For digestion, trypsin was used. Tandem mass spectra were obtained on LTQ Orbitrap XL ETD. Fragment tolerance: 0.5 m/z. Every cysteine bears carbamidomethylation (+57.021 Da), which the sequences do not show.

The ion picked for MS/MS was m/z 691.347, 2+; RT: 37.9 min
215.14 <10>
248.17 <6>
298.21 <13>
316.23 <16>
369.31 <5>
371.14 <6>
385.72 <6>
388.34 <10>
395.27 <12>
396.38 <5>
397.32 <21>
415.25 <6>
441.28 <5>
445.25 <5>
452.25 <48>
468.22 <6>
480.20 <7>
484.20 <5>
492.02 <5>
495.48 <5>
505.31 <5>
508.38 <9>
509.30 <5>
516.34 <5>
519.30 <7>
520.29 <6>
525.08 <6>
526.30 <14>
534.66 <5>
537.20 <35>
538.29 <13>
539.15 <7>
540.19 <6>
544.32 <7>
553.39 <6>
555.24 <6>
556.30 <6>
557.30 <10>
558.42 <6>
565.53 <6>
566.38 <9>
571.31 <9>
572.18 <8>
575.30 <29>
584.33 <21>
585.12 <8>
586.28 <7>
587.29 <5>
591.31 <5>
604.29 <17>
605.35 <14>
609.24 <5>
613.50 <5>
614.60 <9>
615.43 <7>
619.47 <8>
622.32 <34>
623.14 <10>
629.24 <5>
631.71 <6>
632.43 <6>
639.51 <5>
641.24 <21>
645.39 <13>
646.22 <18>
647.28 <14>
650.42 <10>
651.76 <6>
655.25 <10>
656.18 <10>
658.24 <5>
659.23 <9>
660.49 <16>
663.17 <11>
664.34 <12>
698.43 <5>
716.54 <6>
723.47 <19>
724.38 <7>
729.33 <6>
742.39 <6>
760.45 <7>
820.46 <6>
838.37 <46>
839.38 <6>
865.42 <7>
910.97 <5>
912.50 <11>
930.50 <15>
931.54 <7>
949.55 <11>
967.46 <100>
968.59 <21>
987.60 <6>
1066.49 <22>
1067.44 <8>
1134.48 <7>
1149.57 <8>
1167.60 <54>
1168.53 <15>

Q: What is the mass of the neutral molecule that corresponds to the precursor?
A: Result 1380.679 Da; calc: (m/z − 1.00728) × 2.

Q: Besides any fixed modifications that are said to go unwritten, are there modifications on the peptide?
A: Yes. Reportable: oxidation on M11.

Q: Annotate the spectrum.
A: y2 +TK 248.17, y3 +M[+15.9949] 395.27, y4 +G 452.25, y6 +GI 622.32, y7 +T 723.47, y8 +D 838.37, y9 +E 967.46, y9^2 484.20, y10 +V 1066.49, y11 +T 1167.60, y11^2 584.33, b2 +TL 215.14, b3 +T 316.23, b4 +V 415.25, b5 +E 544.32, b6 +D 659.23, b7 +T 760.45, b9 +GI 930.50, b10 +G 987.60, b11 +M[+15.9949] 1134.48, y6-H2O 604.29, y8-H2O 820.46, y11-H2O 1149.57, b3-H2O 298.21, b4-H2O 397.32, b5-H2O 526.30, b7-H2O 742.39, b9-H2O 912.50, a5 516.34, b6-H2O or y12^2 641.24, y6 iso1 623.14, y7 iso1 724.38, y8 iso1 839.38, b9 iso1 931.54, y9 iso1 968.59, y10 iso1 1067.44, y11 iso1 1168.53

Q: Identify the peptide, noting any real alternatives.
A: TLTVEDTGIGM[+15.9949]TK
Reliability: 99%
Close rivals: none close

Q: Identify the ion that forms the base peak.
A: The ion at m/z 967.46 is y9, corresponding to the last 9 residues (EDTGIGMTK), charge 1+.

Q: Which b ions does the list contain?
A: b2, b3, b4, b5, b6, b7, b9, b10 and b11.

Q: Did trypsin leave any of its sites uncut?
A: None.

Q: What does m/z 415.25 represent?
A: The peak at m/z 415.25 is b4: the first 4 residues (TLTV), charge 1+.